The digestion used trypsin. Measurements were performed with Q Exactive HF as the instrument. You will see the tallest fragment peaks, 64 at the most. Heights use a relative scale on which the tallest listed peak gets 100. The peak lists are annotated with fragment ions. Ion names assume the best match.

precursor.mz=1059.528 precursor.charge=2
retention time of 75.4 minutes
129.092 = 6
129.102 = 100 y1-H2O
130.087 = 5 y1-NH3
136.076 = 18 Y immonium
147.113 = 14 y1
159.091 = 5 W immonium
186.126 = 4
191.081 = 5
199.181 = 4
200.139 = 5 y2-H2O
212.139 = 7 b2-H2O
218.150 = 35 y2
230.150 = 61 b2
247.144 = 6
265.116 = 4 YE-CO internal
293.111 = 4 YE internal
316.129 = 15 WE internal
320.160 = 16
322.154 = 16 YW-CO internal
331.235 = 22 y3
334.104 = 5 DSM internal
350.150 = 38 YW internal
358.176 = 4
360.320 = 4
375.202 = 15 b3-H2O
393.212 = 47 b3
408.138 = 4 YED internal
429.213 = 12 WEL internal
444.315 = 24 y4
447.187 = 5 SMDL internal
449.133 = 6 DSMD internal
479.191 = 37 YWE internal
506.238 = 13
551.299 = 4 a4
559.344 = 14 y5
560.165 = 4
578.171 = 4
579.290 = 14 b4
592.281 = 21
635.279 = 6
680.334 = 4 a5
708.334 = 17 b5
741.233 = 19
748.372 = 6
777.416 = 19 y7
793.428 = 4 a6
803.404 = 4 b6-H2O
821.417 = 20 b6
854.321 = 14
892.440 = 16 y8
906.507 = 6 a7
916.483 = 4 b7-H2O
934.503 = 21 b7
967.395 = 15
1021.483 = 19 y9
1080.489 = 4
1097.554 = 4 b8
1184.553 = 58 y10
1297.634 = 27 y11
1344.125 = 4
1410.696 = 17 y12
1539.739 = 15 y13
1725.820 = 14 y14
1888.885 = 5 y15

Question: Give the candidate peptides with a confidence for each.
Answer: TKYWELIYEDSMDLIAK (0.99)

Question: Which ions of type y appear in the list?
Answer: y1, y2, y3, y4, y5, y7, y8, y9, y10, y11, y12, y13, y14 and y15.

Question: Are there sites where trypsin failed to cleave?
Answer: 1 missed, following K2.